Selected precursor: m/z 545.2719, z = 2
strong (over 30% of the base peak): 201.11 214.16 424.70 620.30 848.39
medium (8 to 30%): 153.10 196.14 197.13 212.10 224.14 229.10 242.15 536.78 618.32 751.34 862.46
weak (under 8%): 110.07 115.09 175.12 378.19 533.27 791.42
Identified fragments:
175.12,y1 +R
533.27,y5
620.30,y6 +S
751.34,y7 +M
848.39,y8 +P
424.70,y8++
242.15,b2 +QL
224.14,b2-H2O
214.16,a2
201.11,int. PM-CO
229.10,int. PM
Candidate sequences:
- QLPMSGTAER	near certain
PTMs: none
Elemental formula: C44H76N14O16S
Theoretical neutral mass: 1088.5284 Da
Error: +0.7 ppm
Matched intensity: 72%
From protein: Dehydrogenase (PP_1663, Q88MB1)
Protein's organism: Pseudomonas putida

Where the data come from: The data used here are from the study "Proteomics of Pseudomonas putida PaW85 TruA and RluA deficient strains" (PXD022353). The sample was taken from Pseudomonas putida KT2440. The sample: strain: PaW85 (KT2440 isogenic); material: whole cells; genotype: truA deletion; medium: M9 glucose + casamino acids; time: mid-log phase. Enzyme used for proteolysis: trypsin. The peptides were measured on LTQ Orbitrap XL.